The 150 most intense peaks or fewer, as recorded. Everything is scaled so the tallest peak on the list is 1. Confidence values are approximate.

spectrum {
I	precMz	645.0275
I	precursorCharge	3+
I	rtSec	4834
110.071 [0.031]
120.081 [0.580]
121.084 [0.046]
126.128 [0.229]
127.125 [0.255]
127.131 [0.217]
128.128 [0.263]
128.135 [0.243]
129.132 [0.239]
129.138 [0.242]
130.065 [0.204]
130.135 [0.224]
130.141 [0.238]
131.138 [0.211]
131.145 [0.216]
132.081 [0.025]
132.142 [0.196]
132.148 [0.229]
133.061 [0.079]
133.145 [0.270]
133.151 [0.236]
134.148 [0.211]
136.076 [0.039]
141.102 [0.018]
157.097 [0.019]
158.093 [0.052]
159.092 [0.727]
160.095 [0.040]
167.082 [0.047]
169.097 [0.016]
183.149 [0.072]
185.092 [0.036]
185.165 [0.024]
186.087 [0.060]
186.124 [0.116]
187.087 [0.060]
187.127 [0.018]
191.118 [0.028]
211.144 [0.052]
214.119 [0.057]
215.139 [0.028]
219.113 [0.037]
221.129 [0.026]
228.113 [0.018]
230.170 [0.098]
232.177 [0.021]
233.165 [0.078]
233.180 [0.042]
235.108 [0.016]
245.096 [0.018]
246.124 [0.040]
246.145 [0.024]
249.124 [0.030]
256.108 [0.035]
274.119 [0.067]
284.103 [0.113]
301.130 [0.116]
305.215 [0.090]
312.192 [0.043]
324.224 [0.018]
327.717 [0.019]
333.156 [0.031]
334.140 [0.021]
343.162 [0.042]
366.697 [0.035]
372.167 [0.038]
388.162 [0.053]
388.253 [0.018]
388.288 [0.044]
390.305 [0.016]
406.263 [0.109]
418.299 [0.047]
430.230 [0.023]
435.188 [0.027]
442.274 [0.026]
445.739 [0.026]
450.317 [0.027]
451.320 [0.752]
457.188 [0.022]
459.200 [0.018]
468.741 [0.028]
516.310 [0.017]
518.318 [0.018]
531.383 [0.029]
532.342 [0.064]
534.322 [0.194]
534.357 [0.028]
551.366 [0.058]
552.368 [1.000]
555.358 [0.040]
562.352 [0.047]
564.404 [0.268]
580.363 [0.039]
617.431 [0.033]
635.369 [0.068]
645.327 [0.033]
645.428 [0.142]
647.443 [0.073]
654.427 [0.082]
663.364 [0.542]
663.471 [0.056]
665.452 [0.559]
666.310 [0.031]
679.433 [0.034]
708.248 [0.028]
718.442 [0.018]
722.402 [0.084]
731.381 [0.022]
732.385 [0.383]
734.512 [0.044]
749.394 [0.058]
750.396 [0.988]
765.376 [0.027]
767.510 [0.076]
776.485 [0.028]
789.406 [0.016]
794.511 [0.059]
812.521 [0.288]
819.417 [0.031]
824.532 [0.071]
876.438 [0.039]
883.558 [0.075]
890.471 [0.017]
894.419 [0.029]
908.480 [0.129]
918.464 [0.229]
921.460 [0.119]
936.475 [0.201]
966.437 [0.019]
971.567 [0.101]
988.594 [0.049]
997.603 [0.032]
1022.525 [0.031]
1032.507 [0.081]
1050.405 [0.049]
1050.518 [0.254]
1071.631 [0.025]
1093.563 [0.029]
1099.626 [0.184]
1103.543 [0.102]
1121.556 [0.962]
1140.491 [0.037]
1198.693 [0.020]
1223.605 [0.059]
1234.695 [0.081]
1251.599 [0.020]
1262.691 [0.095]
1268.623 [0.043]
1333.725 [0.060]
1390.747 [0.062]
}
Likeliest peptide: [+304.2071]-TQESWNAFLTK[+304.2071] (confidence 0.99)
Formula: C76[13C]14H139N17[15N]4O25
Monoisotopic mass: 1932.0602 Da
Error: +0.2 ppm
Bonds covered: 10 of 10
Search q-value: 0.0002
Observed mass: 1932.061 Da
Order not fixed by the main ion series: none
Ions assigned:
| m/z | ion |
|---|---|
| 451.320 | y1 |
| 552.368 | y2 |
| 665.452 | y3 |
| 812.521 | y4 |
| 883.558 | y5 |
| 997.603 | y6 |
| 406.263 | b1 |
| 534.322 | b2 |
| 663.364 | b3 |
| 750.396 | b4 |
| 936.475 | b5 |
| 1050.518 | b6 |
| 1121.556 | b7 |
| 1268.623 | b8 |
| 534.357 | y2-H2O |
| 647.443 | y3-H2O |
| 324.224 | y3-H2O++ |
| 794.511 | y4-H2O |
| 516.310 | b2-H2O |
| 732.385 | b4-H2O |
| 918.464 | b5-H2O |
| 1032.507 | b6-H2O |
| 1103.543 | b7-H2O |
| 1251.599 | b8-NH3 |
| 635.369 | a3 |
| 722.402 | a4 |
| 908.480 | a5 |
| 1022.525 | a6 |
| 1093.563 | a7 |
| 158.093 | internal NA-CO |
| 186.087 | internal NA |
| 191.118 | internal AF-CO |
| 215.139 | internal LT |
| 219.113 | internal AF |
| 246.124 | internal SW-CO |
| 256.108 | internal SW-H2O |
| 274.119 | internal SW |
| 301.130 | internal WN |
| 333.156 | internal NAF |
| 372.167 | internal WNA |
| 388.162 | internal SWN |
| 459.200 | internal SWNA |
| 120.081 | F immonium |
| 159.092 | W immonium |
| 305.215 | whole tag |
| 126.128 | reporter |
| 127.125 | reporter |
| 127.131 | reporter |
| 128.128 | reporter |
| 128.135 | reporter |
| 129.132 | reporter |
| 129.138 | reporter |
| 130.135 | reporter |
| 130.141 | reporter |
| 131.138 | reporter |
| 131.145 | reporter |
| 132.142 | reporter |
| 132.148 | reporter |
| 133.145 | reporter |
| 133.151 | reporter |
| 134.148 | reporter |
| 121.084 | F immonium M+1 |
| 160.095 | W immonium M+1 |

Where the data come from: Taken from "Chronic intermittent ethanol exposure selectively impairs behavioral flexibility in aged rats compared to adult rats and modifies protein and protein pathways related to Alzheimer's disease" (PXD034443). The origin of the sample is Rattus norvegicus. Sample details: material: hippocampus; time: young adult (8 weeks old at start); tmt mix: ethanol gavage and water gavage rats; fraction: 11. Protein digestion was performed with trypsin. Instrument = Q Exactive HF.